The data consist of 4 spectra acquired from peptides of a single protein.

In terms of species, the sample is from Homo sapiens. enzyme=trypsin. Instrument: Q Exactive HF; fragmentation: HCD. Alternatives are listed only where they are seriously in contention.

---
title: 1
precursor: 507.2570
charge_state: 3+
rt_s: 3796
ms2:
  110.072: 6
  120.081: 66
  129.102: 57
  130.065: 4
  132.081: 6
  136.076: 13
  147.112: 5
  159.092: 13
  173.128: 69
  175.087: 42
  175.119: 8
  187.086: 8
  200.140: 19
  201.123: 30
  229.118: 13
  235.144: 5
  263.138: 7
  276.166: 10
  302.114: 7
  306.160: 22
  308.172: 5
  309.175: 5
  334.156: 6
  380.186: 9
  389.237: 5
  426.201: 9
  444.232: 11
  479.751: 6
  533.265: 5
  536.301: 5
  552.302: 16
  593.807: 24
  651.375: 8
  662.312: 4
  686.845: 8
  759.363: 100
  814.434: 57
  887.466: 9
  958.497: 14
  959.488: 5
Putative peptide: FWDIAKPEQETR 99%
Annotation: immonium F (120.081); immonium W (159.092); y1 (175.119); internal AK (200.140); internal DI-28 (201.123); internal DI (229.118); y2 (276.166); internal WD (302.114); a2 (306.160); b2 (334.156); y6(2+) (380.186); y7(2+) (444.232); y8(2+) (479.751); y4 (533.265); y10(2+) (593.807); y5 (662.312); y11(2+) (686.845); y6 (759.363); y7 (887.466); y8 (958.497)

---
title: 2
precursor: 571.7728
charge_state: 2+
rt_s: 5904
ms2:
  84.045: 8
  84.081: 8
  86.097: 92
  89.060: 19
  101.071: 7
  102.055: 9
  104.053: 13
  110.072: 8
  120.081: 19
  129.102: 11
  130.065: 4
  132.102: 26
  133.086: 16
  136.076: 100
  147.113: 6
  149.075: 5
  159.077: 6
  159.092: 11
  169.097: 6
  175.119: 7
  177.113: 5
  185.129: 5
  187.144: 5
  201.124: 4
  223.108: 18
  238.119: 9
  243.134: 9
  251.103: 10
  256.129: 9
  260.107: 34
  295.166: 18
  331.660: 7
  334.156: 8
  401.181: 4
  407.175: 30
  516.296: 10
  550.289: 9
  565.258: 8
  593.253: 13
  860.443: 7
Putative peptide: MQFWPASYL 98%
Annotation: immonium Q-17 (84.045); immonium L/I (86.097); immonium Q (101.071); immonium M (104.053); immonium F (120.081); y1 (132.102); immonium Y (136.076); internal AS (159.077); immonium W (159.092); internal PA (169.097); internal SY-28 (223.108); internal PAS-18 (238.119); internal SY (251.103); internal PAS (256.129); b2 (260.107); y2 (295.166); internal FW (334.156); b3 (407.175); y5 (550.289); a4 (565.258); b4 (593.253)

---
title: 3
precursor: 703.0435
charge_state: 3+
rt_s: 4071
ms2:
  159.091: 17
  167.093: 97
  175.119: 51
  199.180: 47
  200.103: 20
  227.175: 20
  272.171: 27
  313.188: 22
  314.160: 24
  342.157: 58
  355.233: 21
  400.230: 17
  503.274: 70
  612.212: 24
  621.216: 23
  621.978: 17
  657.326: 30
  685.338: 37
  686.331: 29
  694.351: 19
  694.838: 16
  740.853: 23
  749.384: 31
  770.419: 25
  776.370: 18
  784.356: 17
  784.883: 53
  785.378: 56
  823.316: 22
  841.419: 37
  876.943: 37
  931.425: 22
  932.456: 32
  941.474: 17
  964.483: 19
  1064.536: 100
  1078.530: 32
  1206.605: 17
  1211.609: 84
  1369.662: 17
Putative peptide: LLQALAQYQNH[Carbamidomethyl]LQEQPR 90%
Annotation: y1 (175.119); a2 (199.180); internal QA (200.103); b2 (227.175); y2 (272.171); internal LQA (313.188); b3 (355.233); y3 (400.230); y5 (657.326); y10(2+) (685.338); y11-17(2+) (740.853); y6 (770.419); y12-17(2+) (776.370); y12(2+) (784.883); y12(2+) 13C (785.378); y13(2+) (841.419); y14(2+) (876.943); y15-17(2+) (932.456); y7 (964.483); y8 (1078.530); y9 (1206.605); y10 (1369.662)

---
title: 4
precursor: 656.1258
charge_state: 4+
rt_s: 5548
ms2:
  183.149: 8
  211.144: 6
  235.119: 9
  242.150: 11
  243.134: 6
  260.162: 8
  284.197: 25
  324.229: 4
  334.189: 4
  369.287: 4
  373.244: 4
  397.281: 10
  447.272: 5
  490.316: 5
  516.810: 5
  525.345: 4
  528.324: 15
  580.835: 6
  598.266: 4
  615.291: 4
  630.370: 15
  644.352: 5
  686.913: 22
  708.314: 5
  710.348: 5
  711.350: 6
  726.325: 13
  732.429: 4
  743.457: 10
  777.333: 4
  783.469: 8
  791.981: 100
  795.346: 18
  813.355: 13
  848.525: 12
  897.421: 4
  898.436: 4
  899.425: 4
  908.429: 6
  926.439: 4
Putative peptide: HPVLC[Trioxidation]QSLLPILVQHITGPVRPR 90%
Annotation: internal LP-28 (183.149); internal LP (211.144); b2 (235.119); internal LLP (324.229); b3 (334.189); b4 (447.272); y9(2+) (516.810); y14(3+) (528.324); y10(2+) (580.835); b5 (598.266); y11(2+) (630.370); y12(2+) (686.913); b6-18 (708.314); b6 (726.325); y13(2+) (743.457); y14-17(2+) (783.469); y14(2+) (791.981); b7-18 (795.346); b7 (813.355); y15(2+) (848.525); b8-18 (908.429); b8 (926.439)

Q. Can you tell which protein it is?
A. Myb-binding protein 1A (MYBBP1A, Q9BQG0).

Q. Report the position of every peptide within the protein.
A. FWDIAKPEQETR (39-50), LLQALAQYQNHLQEQPR (162-178), MQFWPASYL (296-304), HPVLCQSLLPILVQHITGPVRPR (1005-1027).

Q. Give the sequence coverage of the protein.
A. Together they cover 61 out of 1328 residues (5%).